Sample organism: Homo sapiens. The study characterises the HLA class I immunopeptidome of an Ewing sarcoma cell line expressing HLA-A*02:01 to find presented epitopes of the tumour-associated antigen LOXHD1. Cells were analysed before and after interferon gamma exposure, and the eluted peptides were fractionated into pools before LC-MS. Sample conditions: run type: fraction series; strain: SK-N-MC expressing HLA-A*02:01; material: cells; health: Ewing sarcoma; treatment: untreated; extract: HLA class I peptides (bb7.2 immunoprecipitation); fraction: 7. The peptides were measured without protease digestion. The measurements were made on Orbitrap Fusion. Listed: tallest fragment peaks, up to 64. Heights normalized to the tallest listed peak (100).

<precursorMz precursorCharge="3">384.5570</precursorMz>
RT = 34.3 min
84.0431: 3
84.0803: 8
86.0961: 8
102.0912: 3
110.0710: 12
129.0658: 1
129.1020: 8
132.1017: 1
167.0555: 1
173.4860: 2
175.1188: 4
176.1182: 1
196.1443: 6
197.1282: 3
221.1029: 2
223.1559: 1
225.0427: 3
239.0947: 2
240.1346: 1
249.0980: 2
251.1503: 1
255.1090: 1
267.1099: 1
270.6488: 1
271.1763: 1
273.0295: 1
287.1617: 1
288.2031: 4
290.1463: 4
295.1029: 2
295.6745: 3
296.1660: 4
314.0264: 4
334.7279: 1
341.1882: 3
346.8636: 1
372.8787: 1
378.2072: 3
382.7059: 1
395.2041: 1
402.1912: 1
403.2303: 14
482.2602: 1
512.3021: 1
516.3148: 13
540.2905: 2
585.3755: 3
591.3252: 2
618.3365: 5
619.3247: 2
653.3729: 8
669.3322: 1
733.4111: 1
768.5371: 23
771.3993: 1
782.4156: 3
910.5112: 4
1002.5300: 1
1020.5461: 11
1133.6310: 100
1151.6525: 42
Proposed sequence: QLKEHLDRL [very strong, 99%]
Modifications: none
Formula: C50H86N16O15
Mass error: +2.9 ppm
Matched intensity: 37%
Bond coverage: 8 of 8
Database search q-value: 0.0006
Source protein: Protein Niban 1 (NIBAN1, Q9BZQ8)
Residues: 388-396
Protein's organism: Homo sapiens
Residues the ladder does not order: none
Ions assigned:
1151.6525  parent
403.2303  y3
516.3148  y4
110.0710  imm H
86.0961  imm L/I
84.0803  imm K-NH3
653.3729  y5
618.3365  b5-H2O
288.2031  y2
910.5112  y7
84.0431  imm E-H2O
782.4156  y6
619.3247  b5-NH3
482.2602  b4-NH3
271.1763  y2-NH3
382.7059  y6-H2O++
512.3021  y8++
132.1017  y1
395.2041  int(KEH)